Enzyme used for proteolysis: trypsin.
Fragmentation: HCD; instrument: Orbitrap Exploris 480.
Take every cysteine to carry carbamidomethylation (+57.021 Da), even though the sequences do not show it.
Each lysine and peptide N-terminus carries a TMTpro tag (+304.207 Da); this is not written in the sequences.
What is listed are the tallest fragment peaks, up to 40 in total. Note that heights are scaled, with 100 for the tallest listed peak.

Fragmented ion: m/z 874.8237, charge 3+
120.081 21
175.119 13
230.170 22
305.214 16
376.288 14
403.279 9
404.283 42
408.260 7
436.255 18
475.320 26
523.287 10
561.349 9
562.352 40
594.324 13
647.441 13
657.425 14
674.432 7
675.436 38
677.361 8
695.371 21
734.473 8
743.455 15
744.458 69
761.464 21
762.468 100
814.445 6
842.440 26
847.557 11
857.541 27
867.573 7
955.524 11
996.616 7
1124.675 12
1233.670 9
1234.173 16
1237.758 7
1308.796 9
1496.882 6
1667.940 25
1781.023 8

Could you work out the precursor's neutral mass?
With 1.00728 as the proton mass, (m/z − 1.00728) × 3 = 2621.449 Da.

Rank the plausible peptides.
MSATFIGNSTAIQELFKR
Reliability: high, 95%

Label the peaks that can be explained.
120.081,imm. F
175.119,y1
305.214,intact tag
408.260,a1
436.255,b1
523.287,b2
594.324,b3
677.361,b4-H2O
695.371,b4
814.445,a5
842.440,b5
867.573,y4
955.524,b6
996.616,y5
1124.675,y6
1237.758,y7
1308.796,y8
1496.882,y10
1667.940,y12
1781.023,y13

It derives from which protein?
Tubulin beta-4B chain (TUBB4B, P68371), residues 363 to 380 (not unique: other genes encoding it, 2).

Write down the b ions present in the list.
b1, b2, b3, b4, b5 and b6.

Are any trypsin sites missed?
The number of missed sites is 1: after K17.

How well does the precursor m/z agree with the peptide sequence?
theoretical_mz=874.8238; error=-0.1 ppm.